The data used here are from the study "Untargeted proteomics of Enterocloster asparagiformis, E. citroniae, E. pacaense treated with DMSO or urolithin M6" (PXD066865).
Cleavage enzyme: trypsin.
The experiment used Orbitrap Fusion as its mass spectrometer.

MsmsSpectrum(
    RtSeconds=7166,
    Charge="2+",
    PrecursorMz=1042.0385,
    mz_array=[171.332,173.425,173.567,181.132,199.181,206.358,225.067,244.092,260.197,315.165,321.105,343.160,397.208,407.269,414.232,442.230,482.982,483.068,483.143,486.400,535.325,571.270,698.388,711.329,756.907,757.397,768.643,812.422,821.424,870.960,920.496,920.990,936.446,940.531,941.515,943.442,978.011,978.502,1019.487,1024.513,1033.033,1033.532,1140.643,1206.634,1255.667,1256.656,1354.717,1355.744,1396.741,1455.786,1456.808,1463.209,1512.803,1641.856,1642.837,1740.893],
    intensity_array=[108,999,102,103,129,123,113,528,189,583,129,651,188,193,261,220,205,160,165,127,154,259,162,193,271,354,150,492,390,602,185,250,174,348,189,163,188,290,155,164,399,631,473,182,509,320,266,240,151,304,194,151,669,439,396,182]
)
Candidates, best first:
#1 AGDVVEGTVDSLKNYGAFIK, near certain, 99%
Molecular formula: C93H147N23O31
Calculated monoisotopic mass: 2082.0633 Da
Matched intensity: 64%
Backbone bonds with an ion: 15 of 19
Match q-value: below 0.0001
Protein's organism: [Clostridium] asparagiforme
Neutral mass: 2082.062 Da
Order not shown by the fragments: A1-G2, S11-L12, G16-A17, I19-K20
Fragment ions:
260.197  y2
407.269  y3
535.325  y5
698.388  y6
812.422  y7
940.531  y8
1140.643  y10
1255.667  y11
1354.717  y12
1455.786  y13
1512.803  y14
756.907  y14^2
1641.856  y15
821.424  y15^2
1740.893  y16
870.960  y16^2
920.496  y17^2
978.011  y18^2
244.092  b3
343.160  b4
442.230  b5
571.270  b6
943.442  b10
711.329  b8-18
315.165  a4
414.232  a5
1033.033  prec-18^2
1033.532  prec-17^2
920.990  y17^2 isotope